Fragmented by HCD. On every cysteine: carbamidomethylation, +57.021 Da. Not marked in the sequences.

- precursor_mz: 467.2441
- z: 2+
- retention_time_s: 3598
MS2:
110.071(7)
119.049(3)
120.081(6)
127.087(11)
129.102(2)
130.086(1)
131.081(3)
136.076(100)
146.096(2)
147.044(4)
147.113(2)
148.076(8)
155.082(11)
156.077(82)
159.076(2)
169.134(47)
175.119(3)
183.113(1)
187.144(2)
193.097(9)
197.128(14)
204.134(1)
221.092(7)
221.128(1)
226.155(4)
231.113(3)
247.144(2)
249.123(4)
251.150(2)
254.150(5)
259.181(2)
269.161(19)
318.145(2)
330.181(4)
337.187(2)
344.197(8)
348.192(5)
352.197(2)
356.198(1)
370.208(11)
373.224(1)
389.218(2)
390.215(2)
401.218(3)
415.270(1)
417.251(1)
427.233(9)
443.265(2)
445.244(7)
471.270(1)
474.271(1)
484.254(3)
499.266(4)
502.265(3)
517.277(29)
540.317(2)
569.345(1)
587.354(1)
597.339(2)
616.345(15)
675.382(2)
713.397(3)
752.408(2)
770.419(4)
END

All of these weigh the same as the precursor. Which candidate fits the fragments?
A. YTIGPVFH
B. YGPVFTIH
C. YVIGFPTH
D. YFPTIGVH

It is B, YGPVFTIH. How many b and y ions does each candidate match? 3 for A, 9 for B, 2 for C and 2 for D.

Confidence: confident, 99%
Annotated peaks:
  110.07 imm H
  120.08 imm F
  127.09 internal-GP-CO
  136.08 imm Y
  155.08 internal-GP
  156.08 y1
  169.13 internal-PV-CO
  193.10 a2
  197.13 internal-PV
  221.09 b2
  221.13 internal-FT-CO
  231.11 internal-FT-H2O
  247.14 internal-VF
  249.12 internal-FT
  251.15 y2-H2O
  254.15 internal-GPV
  269.16 y2
  318.15 b3
  330.18 internal-VFT-H2O
  344.20 internal-PVF
  348.19 internal-VFT
  352.20 y3-H2O
  370.21 y3
  401.22 internal-GPVF
  445.24 internal-PVFT
  499.27 y4-H2O
  517.28 y4
  616.35 y5
  713.40 y6
  752.41 y7-H2O
  770.42 y7